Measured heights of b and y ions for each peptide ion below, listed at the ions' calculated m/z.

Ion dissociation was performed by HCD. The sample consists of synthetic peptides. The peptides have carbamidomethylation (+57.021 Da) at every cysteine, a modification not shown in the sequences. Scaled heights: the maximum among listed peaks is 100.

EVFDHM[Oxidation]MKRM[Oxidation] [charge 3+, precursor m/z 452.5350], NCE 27
	166.053 | 4 <y1>
	225.628 | 1 <y3++>
	229.118 | 6 <b2>
	291.149 | 1 <y4++>
	322.154 | 3 <y2>
	364.666 | 5 <y5++>
	376.187 | 1 <b3>
	433.196 | 44 <y6++>
	450.249 | 2 <y3>
	490.709 | 43 <y7++>
	491.214 | 18 <b4>
	564.243 | 100 <y8++>
	581.290 | 4 <y4>
	613.778 | 6 <y9++>
	728.325 | 3 <y5>
	865.384 | 1 <y6>

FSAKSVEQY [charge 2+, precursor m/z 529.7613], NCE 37
	182.081 | 100 <y1>
	235.108 | 29 <b2>
	306.145 | 7 <b3>
	310.140 | 7 <y2>
	375.195 | 3 <b7++>
	434.240 | 12 <b4>
	439.182 | 1 <y3>
	521.272 | 24 <b5>
	538.251 | 2 <y4>
	620.340 | 17 <b6>
	749.383 | 20 <b7>
	753.378 | 5 <y6>
	824.415 | 8 <y7>
	877.441 | 3 <b8>
	911.447 | 8 <y8>

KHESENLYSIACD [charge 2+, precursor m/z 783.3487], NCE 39
	134.045 | 10 <y1>
	266.161 | 17 <b2>
	294.075 | 100 <y2>
	363.164 | 5 <b6++>
	365.113 | 11 <y3>
	395.204 | 9 <b3>
	419.706 | 7 <b7++>
	482.236 | 4 <b4>
	501.238 | 2 <b8++>
	544.754 | 3 <b9++>
	611.278 | 8 <b5>
	725.321 | 19 <b6>
	838.405 | 25 <b7>
	1001.469 | 8 <b8>
	1088.501 | 12 <b9>
	1201.585 | 2 <b10>
	1272.622 | 1 <b11>

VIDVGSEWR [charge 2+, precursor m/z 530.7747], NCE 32
	175.119 | 6 <y1>
	213.160 | 21 <b2>
	328.187 | 24 <b3>
	361.198 | 12 <y2>
	367.185 | 1 <y6++>
	427.255 | 1 <b4>
	481.241 | 1 <y8++>
	490.241 | 1 <y3>
	577.273 | 5 <y4>
	634.294 | 41 <y5>
	733.363 | 27 <y6>
	848.390 | 100 <y7>
	961.474 | 8 <y8>